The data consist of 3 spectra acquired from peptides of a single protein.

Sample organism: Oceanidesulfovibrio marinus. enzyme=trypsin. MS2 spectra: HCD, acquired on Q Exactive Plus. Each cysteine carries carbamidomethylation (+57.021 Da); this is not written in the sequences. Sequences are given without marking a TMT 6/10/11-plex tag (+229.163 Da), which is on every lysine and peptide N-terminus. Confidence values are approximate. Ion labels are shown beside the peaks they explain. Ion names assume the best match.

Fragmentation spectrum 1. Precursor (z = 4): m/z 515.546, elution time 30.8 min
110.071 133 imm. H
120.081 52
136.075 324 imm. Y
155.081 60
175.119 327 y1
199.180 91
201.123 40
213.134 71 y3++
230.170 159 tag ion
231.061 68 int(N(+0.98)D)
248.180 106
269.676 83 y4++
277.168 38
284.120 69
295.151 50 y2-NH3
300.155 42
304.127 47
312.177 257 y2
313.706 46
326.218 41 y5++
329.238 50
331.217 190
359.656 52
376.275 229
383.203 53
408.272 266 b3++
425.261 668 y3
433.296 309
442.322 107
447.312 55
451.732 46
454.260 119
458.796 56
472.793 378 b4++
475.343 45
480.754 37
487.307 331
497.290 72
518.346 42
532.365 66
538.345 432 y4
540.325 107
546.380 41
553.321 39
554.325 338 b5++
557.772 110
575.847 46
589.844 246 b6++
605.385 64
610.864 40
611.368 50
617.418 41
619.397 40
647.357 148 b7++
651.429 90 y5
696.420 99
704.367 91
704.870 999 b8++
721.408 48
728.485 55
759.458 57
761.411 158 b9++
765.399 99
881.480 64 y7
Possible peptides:
#1 KLDEYAN(+0.98)DIIIHR: 99%

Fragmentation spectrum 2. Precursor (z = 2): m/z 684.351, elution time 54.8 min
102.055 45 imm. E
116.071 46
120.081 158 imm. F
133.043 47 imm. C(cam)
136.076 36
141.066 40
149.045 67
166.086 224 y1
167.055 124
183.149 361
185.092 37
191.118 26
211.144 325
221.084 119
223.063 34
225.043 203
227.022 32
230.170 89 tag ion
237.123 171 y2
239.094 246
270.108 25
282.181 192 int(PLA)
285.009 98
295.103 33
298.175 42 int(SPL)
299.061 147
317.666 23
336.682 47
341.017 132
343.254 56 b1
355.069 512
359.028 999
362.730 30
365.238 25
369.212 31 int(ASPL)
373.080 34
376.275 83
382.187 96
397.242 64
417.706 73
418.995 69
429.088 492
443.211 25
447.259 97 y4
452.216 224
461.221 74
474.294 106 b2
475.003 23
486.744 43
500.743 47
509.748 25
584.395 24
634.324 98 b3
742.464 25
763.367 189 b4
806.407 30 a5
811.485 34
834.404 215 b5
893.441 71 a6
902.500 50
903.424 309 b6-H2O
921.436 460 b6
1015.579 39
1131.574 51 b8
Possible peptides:
#1 LMCEASPLAF: 99%

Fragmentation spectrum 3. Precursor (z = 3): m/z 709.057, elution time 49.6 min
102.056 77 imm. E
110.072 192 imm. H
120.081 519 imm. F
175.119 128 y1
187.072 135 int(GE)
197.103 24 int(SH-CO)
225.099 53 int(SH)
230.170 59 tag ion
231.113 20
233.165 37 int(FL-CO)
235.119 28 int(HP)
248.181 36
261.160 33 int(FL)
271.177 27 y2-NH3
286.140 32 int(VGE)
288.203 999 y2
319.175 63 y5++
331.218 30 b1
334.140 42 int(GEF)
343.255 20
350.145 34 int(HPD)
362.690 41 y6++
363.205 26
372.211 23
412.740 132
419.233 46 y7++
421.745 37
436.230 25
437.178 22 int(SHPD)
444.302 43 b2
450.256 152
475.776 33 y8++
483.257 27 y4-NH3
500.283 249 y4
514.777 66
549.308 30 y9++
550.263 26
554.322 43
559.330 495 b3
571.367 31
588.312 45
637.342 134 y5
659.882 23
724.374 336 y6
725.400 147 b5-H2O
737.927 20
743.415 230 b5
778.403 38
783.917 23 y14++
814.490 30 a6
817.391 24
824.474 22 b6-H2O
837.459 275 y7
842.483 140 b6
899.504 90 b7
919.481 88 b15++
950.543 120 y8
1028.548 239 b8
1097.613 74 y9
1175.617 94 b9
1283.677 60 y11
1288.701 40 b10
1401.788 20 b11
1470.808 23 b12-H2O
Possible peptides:
#1 TLDPSVGEFLLSHPDIR: 99%

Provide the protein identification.
Fructose-1,6-bisphosphatase class 1 (fbp, A0A6P1ZK35).

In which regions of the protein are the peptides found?
KLDEYANDIIIHR (69-81), TLDPSVGEFLLSHPDIR (185-201), LMCEASPLAF (281-290).

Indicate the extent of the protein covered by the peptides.
Residue count: 40 covered of 341 total (12%).